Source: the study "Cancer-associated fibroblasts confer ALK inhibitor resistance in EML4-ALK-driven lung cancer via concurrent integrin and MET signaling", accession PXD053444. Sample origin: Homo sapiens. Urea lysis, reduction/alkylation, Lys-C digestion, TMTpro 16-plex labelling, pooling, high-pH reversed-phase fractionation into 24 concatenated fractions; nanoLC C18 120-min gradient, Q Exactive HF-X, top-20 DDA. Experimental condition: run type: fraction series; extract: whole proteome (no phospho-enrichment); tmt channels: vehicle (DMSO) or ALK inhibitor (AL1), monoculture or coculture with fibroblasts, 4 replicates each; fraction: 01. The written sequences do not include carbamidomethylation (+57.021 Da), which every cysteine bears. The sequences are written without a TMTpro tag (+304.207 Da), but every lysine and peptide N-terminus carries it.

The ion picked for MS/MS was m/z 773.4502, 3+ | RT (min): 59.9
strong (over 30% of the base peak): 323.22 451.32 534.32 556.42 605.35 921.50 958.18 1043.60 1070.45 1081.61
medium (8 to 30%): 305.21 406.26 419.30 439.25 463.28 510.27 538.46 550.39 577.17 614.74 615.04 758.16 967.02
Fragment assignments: 451.32 = y1, 921.50 = y5, 406.26 = b1, 463.28 = b2, 534.32 = b3, 605.35 = b4, 1043.60 = b8, 439.25 = int. PIID
Proposed sequence: TGAAPIIDVVRSGYYK
Est. probability: 0.90
PTMs: only the fixed ones | Chemical formula: C94[13C]14H174N22[15N]4O29 | Theoretical neutral mass: 2317.3291 Da | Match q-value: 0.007 | From protein: Large ribosomal subunit protein uL15 (RPL27A, P46776) | Taxon: Homo sapiens | Neutral mass: 2317.329 Da | Order not shown by the fragments: P5-D8, V9-R11, S12-Y15